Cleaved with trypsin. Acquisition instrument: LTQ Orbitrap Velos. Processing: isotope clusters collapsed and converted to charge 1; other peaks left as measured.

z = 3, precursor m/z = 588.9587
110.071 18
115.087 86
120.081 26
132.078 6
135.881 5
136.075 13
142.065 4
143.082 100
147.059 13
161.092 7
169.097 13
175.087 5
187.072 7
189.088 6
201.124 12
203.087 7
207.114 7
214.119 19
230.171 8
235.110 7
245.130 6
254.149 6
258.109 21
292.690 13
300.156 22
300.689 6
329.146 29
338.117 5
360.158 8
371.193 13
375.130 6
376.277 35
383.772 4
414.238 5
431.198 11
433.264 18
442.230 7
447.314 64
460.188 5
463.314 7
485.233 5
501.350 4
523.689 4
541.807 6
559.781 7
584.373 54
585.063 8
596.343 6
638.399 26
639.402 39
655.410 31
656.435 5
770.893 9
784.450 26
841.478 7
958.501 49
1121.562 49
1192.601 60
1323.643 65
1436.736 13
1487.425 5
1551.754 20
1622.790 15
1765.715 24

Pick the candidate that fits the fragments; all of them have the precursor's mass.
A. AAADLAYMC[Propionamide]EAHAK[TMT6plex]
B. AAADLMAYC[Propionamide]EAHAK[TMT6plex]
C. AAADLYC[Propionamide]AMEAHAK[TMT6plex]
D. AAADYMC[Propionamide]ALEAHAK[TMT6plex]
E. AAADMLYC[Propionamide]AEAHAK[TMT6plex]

B.

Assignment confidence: secure, 99%
Identified fragments: 110.071 imm H, 115.087 a2, 136.075 imm Y, 143.082 b2, 187.072 internal AD, 203.087 internal MA, 207.114 internal AY-CO, 214.119 b3, 230.171 cleaved tag, 235.110 internal AY, 258.109 internal AAD, 292.690 y3 2+, 300.156 internal ADL, 329.146 b4, 338.117 internal YC[Propionamide], 360.158 internal DLM, 371.193 internal AADL, 376.277 y1, 414.238 a5, 431.198 internal ADLM, 442.230 b5, 447.314 y2, 584.373 y3, 655.410 y4, 784.450 y5, 958.501 y6, 1121.562 y7, 1192.601 y8, 1323.643 y9, 1436.736 y10, 1551.754 y11, 1622.790 y12